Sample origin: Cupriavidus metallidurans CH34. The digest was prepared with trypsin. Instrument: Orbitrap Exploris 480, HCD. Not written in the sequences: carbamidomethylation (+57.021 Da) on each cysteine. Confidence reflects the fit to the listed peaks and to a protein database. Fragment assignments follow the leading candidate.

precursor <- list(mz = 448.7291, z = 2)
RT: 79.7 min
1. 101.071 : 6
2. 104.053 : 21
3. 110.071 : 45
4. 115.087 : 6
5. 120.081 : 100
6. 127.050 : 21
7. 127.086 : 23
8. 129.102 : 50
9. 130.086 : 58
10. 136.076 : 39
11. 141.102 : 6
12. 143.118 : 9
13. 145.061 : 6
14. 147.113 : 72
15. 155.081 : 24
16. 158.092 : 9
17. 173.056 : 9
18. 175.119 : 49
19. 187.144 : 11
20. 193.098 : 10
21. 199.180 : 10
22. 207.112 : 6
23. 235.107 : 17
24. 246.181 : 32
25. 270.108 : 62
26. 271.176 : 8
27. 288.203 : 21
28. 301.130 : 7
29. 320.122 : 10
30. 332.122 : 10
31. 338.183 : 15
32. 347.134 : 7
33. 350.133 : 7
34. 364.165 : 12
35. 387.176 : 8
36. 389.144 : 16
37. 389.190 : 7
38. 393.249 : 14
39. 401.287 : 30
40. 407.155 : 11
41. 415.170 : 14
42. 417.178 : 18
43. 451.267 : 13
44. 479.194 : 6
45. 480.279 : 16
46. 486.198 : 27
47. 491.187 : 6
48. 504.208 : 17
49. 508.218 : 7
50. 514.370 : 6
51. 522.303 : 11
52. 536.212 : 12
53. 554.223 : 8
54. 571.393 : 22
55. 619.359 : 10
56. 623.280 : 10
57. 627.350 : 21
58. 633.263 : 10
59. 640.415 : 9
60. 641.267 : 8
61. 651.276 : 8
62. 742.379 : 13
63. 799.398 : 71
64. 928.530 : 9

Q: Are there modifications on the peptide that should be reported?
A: No, none to report.

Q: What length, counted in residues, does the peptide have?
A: Length: 8 residues.

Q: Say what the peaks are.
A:
120.081: F immonium
127.086: a(2)
129.102: y(1)-H2O
130.086: y(1)-NH3
145.061: internal GD-CO
147.113: y(1)
155.081: b(2)
173.056: internal GD
207.112: internal FS-CO
235.107: internal FS
246.181: y(2)
270.108: b(3)
320.122: internal GDF
332.122: internal DFS-H2O
350.133: internal DFS
393.249: y(3)
407.155: internal GDFS
417.178: b(4)
480.279: y(4)
486.198: b(5)-H2O
504.208: b(5)
623.280: a(6)
627.350: y(5)
633.263: b(6)-H2O
651.276: b(6)
742.379: y(6)
799.398: y(7)

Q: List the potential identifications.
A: PGDFSFVK (0.99)

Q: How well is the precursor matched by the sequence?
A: Since the calculated m/z is 448.7293, the error works out to -0.4 ppm.